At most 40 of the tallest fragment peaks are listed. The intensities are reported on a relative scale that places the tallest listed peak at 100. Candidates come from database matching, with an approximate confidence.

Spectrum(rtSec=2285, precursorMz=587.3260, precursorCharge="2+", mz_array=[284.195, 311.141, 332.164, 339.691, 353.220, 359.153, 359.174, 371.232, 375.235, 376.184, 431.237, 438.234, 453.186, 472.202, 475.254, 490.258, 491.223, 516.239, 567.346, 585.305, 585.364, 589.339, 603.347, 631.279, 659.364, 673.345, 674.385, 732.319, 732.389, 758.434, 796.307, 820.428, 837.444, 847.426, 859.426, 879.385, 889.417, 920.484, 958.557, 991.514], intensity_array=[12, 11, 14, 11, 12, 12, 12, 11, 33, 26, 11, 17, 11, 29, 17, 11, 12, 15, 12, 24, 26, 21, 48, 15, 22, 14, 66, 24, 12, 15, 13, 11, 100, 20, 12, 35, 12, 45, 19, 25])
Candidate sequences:
  SQSLVALVNDK (prob. 90%)
PTMs: none
Elemental formula: C50H88N14O18
Calculated monoisotopic mass: 1172.6401 Da
Precursor mass error: -2.3 ppm
Share of listed intensity explained: 13%
Bond coverage: 5 of 10
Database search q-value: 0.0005
Residues the ladder does not order: S1-Q2, S3-L4, A6-L7, N9-K11
Peak labels:
y3-17	359.153
y3	376.184
y4	475.254
y6	659.364
y7	758.434
y9	958.557

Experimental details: The sample was obtained from Arabidopsis thaliana. Sample details: extract: IgG bead affinity purification, in-gel tryptic digest. Proteins were digested with trypsin. The instrument used was maXis.